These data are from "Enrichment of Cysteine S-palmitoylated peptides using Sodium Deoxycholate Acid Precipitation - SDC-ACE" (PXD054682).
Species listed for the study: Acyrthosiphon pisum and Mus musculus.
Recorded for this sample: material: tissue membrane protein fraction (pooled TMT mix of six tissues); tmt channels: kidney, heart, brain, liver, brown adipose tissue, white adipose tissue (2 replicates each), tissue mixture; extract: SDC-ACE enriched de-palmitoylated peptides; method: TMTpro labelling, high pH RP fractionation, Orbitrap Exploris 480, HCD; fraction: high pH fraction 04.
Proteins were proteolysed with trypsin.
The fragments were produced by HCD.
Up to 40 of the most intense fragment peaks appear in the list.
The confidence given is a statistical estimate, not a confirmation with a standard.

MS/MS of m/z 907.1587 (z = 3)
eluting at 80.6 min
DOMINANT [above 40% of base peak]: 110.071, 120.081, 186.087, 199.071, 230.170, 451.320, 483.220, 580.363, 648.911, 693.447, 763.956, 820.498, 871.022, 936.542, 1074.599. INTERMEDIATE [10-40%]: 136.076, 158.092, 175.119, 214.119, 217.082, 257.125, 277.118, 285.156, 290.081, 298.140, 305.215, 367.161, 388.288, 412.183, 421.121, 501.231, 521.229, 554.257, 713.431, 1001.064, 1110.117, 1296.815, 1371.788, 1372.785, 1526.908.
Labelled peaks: 120.081 -> Imm-F, 158.092 -> int(NA-CO), 186.087 -> int(NA), 199.071 -> b2-H2O, 214.119 -> int(VN), 217.082 -> b2, 257.125 -> int(NAA), 277.118 -> int(FE), 285.156 -> int(VNA), 298.140 -> b3-H2O, 305.215 -> whole tag, 412.183 -> b4-H2O, 451.320 -> y1, 483.220 -> b5-H2O, 501.231 -> b5, 554.257 -> b6-H2O, 580.363 -> y2, 648.911 -> y6 2+, 693.447 -> y3, 713.431 -> y7 2+, 763.956 -> y8 2+, 820.498 -> y9 2+, 871.022 -> y10 2+, 936.542 -> y11 2+, 1001.064 -> y12 2+, 1074.599 -> y13 2+, 1110.117 -> y14 2+, 1296.815 -> y6, 1526.908 -> y8
Best candidate: ESVNAAFEMTLTEGNK(+304.21)LEK(+304.21)
Assignment confidence: firm, 99%
Modified residues: a TMTpro tag on K16 and a TMTpro tag on K19; Bonds covered: 13 of 18; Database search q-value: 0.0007; Protein: Enoyl-CoA hydratase, mitochondrial (Echs1, Q8BH95); Organism: Mus musculus; Measured neutral mass: 2718.454 Da; Residues the ladder does not order: E1-S2, V3-A5, G14-K16